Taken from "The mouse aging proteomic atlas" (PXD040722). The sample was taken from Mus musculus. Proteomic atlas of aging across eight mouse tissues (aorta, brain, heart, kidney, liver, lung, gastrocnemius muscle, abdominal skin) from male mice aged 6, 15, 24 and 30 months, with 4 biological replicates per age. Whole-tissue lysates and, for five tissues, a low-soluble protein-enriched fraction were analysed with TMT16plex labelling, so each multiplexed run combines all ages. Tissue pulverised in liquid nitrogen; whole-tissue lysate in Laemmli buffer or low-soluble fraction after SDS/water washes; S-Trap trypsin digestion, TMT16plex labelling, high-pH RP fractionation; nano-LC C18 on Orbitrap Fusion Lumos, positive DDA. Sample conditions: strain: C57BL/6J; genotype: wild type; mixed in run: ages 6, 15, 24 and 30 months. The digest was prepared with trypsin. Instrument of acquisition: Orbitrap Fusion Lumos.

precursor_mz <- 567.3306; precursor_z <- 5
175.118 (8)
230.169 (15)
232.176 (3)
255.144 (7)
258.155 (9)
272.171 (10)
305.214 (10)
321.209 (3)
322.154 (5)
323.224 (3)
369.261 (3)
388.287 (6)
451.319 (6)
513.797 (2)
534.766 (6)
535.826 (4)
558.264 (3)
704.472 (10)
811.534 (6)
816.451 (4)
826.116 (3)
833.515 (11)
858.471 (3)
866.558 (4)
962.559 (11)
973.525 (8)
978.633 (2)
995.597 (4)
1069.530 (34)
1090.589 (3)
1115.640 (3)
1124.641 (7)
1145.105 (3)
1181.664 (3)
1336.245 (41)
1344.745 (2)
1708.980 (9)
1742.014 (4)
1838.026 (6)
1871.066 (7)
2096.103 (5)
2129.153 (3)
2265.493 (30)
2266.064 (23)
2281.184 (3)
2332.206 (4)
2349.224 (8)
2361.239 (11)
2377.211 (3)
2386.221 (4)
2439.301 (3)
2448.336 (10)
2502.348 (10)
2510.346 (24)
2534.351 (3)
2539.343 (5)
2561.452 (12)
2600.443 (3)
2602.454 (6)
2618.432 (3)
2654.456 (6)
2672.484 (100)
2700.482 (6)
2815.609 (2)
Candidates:
* (tmtpro)-K(tmtpro)EEEGQK(tmtpro)EEEK(tmtpro)PR (secure, 99%)
Monoisotopic mass: 2831.6135 Da; Precursor error: +1.1 ppm; Intensity explained: 23%; Cleavages seen: 11 of 12; Protein: PC4 and SFRS1-interacting protein (Psip1, Q99JF8); Species: Mus musculus; Measured neutral mass: 2831.617 Da; Order not fixed by the main ion series: Q6-K7
Fragment matches: y1 at 175.118; y2-17 at 255.144; y2 at 272.171; tag ion at 305.214; b1^2 at 369.261; y3 at 704.472; y4 at 833.515; b2 at 866.558; y5 at 962.559; b3 at 995.597; b4 at 1124.641; b5 at 1181.664; y9 at 1708.980; b7 at 1742.014; y10 at 1838.026; b8 at 1871.066; y12 at 2096.103; b10 at 2129.153; b11 at 2561.452